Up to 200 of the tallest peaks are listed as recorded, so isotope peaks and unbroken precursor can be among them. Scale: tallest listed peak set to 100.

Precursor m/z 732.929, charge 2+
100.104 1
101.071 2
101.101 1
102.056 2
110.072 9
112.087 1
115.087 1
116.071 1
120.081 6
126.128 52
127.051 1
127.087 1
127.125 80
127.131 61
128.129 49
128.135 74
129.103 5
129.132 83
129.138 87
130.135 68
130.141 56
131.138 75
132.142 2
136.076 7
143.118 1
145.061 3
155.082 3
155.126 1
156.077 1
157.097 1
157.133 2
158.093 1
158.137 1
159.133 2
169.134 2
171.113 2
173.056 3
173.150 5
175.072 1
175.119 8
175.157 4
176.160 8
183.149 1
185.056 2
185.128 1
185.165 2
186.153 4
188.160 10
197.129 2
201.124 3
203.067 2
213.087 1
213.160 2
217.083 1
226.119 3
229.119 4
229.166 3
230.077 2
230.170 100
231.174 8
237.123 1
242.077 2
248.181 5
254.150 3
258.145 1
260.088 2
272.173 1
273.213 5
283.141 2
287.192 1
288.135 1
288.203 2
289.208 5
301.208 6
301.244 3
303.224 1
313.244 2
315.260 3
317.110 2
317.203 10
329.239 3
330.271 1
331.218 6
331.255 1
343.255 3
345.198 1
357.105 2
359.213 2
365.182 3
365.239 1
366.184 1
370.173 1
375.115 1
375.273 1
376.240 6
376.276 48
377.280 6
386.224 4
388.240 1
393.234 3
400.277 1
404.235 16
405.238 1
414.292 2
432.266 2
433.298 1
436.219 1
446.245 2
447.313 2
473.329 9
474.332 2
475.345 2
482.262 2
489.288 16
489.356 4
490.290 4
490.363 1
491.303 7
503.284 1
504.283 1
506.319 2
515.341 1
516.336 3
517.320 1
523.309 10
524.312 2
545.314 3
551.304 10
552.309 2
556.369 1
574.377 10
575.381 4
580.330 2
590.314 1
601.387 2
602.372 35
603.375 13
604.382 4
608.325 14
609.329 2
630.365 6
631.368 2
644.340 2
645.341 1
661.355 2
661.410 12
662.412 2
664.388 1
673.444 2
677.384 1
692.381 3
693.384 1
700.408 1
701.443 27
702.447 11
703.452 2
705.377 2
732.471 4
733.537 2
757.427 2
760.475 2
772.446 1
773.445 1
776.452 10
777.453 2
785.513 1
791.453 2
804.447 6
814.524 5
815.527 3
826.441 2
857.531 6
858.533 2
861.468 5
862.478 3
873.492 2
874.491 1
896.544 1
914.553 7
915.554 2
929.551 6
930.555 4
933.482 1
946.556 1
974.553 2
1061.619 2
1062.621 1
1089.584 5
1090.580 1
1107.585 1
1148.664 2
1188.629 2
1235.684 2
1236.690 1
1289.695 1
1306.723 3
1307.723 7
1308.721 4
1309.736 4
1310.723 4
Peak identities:
* 376.276 = y1
* 491.303 = y2
* 661.410 = y4
* 760.475 = y5
* 857.531 = y6
* 914.553 = y7
* 1061.619 = y8
* 317.203 = b1
* 404.235 = b2
* 551.304 = b3
* 608.325 = b4
* 705.377 = b5
* 804.447 = b6
* 861.468 = b7
* 974.553 = b8
* 1089.584 = b9
* 896.544 = y7-H2O
* 386.224 = b2-H2O
* 590.314 = b4-H2O
* 289.208 = a1
* 376.240 = a2
* 523.309 = a3
* 580.330 = a4
* 677.384 = a5
* 776.452 = a6
* 946.556 = a8
* 254.150 = int. GPV
* 482.262 = int. PVGLD
* 120.081 = imm F
* 230.170 = whole tag
* 126.128 = reporter ion
* 127.125 = reporter ion
* 127.131 = reporter ion
* 128.129 = reporter ion
* 128.135 = reporter ion
* 129.132 = reporter ion
* 129.138 = reporter ion
* 130.135 = reporter ion
* 130.141 = reporter ion
* 131.138 = reporter ion
* 132.142 = reporter ion M+1
* 231.174 = whole tag M+1
* 377.280 = y1 M+1
* 405.238 = b2 M+1
* 524.312 = a3 M+1
* 552.309 = b3 M+1
* 609.329 = b4 M+1
* 662.412 = y4 M+1
* 777.453 = a6 M+1
* 858.533 = y6 M+1
* 862.478 = b7 M+1
* 915.554 = y7 M+1
* 1062.621 = y8 M+1
* 1090.580 = b9 M+1
Best hit: (tmt)-SSFGPVGLDK(tmt)
Posterior probability: 0.99
PTMs: a TMT 6/10/11-plex tag on the N-terminus and a TMT 6/10/11-plex tag on K10 | Chemical formula: C61[13C]8H111N13[15N]2O19 | Theoretical neutral mass: 1463.8390 Da | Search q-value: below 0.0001 | Organism: Mus musculus

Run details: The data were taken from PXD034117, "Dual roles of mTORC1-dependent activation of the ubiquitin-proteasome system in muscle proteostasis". The sample is from Mus musculus. Sample conditions: material: skeletal muscle. The proteins had been digested by trypsin. MS/MS acquired on Q Exactive HF.